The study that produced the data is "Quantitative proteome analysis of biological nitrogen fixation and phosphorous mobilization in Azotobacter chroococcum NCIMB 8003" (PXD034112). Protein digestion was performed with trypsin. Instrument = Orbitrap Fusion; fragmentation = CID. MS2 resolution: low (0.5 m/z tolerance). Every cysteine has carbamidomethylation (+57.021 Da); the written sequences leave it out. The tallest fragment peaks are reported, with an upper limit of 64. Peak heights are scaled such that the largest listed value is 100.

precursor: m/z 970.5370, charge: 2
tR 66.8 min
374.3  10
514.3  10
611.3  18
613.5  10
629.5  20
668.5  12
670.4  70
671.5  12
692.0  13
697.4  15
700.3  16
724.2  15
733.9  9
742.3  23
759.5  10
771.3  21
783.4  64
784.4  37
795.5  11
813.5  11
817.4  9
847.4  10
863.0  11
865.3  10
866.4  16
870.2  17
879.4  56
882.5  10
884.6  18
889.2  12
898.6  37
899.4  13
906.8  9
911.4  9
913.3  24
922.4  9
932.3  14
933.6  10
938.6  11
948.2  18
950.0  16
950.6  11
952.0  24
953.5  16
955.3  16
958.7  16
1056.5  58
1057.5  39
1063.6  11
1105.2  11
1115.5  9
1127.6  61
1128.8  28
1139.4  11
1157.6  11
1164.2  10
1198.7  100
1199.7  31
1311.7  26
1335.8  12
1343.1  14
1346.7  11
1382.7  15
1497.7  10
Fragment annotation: 374.3 = y4 | 670.4 = y7 | 783.4 = y8 | 898.6 = y9 | 1056.5 = y11 | 1127.6 = y12 | 1198.7 = y13 | 1311.7 = y14 | 1382.7 = y15 | 692.0 = y15++ | 1497.7 = y16 | 629.5 = b6 | 742.3 = b7 | 813.5 = b8 | 884.6 = b9 | 1157.6 = b12 | 611.3 = b6-H2O | 795.5 = b8-H2O | 866.4 = b9-H2O | 953.5 = b10-H2O | 671.5 = y7 isotope | 784.4 = y8 isotope | 899.4 = y9 isotope | 1057.5 = y11 isotope | 1128.8 = y12 isotope | 1199.7 = y13 isotope
Rank 1: SELIDAIAASADIPKAAAGR (prob. 99%)
Modified residues: none; Matched intensity: 59%; Bonds covered: 10 of 19; Precursor neutral mass: 1939.059 Da